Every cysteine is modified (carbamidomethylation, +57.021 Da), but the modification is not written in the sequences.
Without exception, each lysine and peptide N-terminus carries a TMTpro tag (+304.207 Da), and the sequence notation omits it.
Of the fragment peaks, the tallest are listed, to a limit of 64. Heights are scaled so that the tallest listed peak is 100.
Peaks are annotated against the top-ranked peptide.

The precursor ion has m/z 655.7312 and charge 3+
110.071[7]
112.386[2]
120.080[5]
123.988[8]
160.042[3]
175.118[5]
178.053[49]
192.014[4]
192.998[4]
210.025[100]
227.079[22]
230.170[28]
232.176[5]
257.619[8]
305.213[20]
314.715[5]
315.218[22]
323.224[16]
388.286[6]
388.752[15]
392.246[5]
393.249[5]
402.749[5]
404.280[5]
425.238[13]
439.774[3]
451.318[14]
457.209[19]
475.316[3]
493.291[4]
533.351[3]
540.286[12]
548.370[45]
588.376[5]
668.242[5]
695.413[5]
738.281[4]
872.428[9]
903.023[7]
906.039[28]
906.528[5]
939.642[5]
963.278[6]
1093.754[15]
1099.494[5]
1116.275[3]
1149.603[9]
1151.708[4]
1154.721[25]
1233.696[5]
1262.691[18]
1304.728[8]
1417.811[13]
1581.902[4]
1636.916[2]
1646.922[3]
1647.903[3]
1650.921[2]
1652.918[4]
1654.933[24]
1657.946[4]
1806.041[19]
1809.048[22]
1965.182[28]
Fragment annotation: 451.318 [y1] | 548.370 [y2] | 1093.754 [y4] | 392.246 [b1] | 493.291 [b2] | 872.428 [b5] | 1304.728 [b6] | 1417.811 [b7] | 1965.182 [precursor] | 305.213 [cleaved tag]
Ranking:
1) STYTDKLPK - good
PTMs: only the fixed ones
Elemental formula: C71[13C]21H152N14[15N]6O25
Theoretical neutral mass: 1964.1764 Da
Precursor mass error: -2.4 ppm
Matched intensity: 21%
Bonds covered: 6 of 8
Residues whose order the peaks leave open: Y3-D5

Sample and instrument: Peptides were produced with trypsin as the protease. The instrument in this experiment was Orbitrap Exploris 480. Multiply charged fragments may be listed at their singly charged m/z, since the data were charge-deconvoluted.